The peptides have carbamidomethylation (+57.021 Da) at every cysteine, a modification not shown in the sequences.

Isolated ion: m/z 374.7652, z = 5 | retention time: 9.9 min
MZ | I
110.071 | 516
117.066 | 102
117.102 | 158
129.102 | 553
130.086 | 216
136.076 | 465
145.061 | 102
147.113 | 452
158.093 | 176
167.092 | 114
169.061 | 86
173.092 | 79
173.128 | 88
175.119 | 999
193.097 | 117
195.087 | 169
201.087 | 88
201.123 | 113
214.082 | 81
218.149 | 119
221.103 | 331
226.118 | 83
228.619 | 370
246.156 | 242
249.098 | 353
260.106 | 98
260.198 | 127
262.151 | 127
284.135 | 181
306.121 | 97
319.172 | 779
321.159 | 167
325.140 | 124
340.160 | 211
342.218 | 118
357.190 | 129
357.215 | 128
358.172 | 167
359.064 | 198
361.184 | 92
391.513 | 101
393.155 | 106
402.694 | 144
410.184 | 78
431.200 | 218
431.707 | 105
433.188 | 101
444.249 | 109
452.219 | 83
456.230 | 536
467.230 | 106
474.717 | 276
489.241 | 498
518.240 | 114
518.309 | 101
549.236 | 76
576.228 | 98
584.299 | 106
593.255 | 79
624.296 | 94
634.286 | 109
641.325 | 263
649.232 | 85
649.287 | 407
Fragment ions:
ion	m/z
y1	175.119
y2	262.151
y3	319.172
y4	456.230
y4++	228.619
y5	584.299
y6++	321.159
y7++	402.694
y8++	431.200
y9++	474.717
y10++	518.240
y11+++	391.513
b4	410.184
y1-NH3	158.093
y5-NH3++	284.135
y6-NH3	624.296
b4-NH3	393.155
int. GS-CO	117.066
int. GS	145.061
int. HG-CO	167.092
int. HG	195.087
imm. H	110.071
imm. Y	136.076
Shortlist:
- SQHGSGSGHSSGYGQHGSR, 0.99
Modified residues: none | Molecular formula: C73H108N30O29 | Precursor mass error: -0.1 ppm | Matched intensity: 47% | Bond coverage: 12 of 18 | Protein match: Hornerin (HRNR, Q86YZ3) | Taxon: Homo sapiens | Precursor neutral mass: 1868.790 Da

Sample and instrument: The material is from Homo sapiens. Acquired with HCD fragmentation.